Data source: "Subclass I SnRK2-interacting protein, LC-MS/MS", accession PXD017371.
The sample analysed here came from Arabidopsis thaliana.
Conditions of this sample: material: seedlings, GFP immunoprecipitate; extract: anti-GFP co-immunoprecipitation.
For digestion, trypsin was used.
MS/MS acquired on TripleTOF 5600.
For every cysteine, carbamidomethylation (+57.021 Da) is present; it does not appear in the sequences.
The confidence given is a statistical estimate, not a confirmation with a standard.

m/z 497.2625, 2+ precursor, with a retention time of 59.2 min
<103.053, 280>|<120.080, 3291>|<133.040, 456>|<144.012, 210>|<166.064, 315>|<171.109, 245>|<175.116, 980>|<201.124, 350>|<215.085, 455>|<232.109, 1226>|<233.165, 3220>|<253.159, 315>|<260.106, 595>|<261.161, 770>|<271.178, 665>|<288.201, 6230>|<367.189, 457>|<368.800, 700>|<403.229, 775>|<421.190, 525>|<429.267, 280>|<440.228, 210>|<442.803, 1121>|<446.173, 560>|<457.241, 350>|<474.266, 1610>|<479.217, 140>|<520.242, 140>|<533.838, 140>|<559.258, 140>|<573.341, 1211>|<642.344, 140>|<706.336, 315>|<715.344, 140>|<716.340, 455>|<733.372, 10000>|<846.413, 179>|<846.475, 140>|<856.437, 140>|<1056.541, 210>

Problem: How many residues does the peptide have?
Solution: A total of 8 residues.

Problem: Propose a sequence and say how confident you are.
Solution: FICVADLR (0.99)

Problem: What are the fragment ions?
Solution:
- 120.080: F immonium
- 175.116: y1
- 233.165: a2
- 260.106: internal-CV
- 261.161: b2
- 271.178: y2-NH3
- 288.201: y2
- 367.189: y6^2
- 403.229: y3
- 421.190: b3
- 446.173: internal-CVAD
- 457.241: y4-NH3
- 474.266: y4
- 573.341: y5
- 706.336: b6
- 715.344: y6-H2O
- 716.340: y6-NH3
- 733.372: y6

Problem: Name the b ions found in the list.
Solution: b2, b3 and b6.

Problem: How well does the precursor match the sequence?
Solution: Taking 497.2629 as the calculated m/z, the error equals -0.9 ppm.